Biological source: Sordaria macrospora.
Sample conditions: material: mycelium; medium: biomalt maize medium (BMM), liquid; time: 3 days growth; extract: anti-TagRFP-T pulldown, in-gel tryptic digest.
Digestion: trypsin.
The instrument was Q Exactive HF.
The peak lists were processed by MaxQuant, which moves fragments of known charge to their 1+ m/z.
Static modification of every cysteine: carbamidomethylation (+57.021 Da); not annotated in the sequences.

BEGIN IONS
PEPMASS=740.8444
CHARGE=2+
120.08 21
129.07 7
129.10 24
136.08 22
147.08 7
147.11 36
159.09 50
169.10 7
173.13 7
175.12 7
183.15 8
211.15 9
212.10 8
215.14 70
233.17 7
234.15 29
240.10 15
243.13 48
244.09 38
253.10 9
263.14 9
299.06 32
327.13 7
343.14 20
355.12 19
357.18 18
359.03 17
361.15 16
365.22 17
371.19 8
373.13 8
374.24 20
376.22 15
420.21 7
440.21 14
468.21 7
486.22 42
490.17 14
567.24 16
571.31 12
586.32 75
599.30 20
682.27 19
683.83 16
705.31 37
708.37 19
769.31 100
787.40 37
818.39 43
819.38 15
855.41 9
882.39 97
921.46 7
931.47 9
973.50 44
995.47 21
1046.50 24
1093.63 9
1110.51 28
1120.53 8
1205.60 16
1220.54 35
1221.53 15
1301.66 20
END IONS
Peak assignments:
- 147.11: y1 +K
- 234.15: y2 +S
- 420.21: y4 +AD
- 567.24: y5 +M(ox)
- 682.27: y6 +D
- 769.31: y7 +S
- 882.39: y8 +L
- 995.47: y9 +I
- 1110.51: y10 +D
- 243.13: b2 +LE
- 371.19: b3 +Q
- 486.22: b4 +D
- 599.30: b5 +I
- 129.10: y1-H2O
- 705.31: y7-CH4SO
- 818.39: y8-CH4SO
- 931.47: y9-CH4SO
- 1046.50: y10-CH4SO
- 1220.54: y11-H2O
- 1221.53: y11-NH3
- 468.21: b4-H2O
- 215.14: a2
- 571.31: a5
- 244.09: QD internal
- 355.12: EQD-H2O internal
- 357.18: QDI internal
- 373.13: EQD internal
Best candidate: LEQDILSDM(ox)ADSK
How sure: almost certain, 99%
Molecular formula: C60H101N15O26S; Calculated monoisotopic mass: 1479.6763 Da; Precursor mass error: -1.4 ppm; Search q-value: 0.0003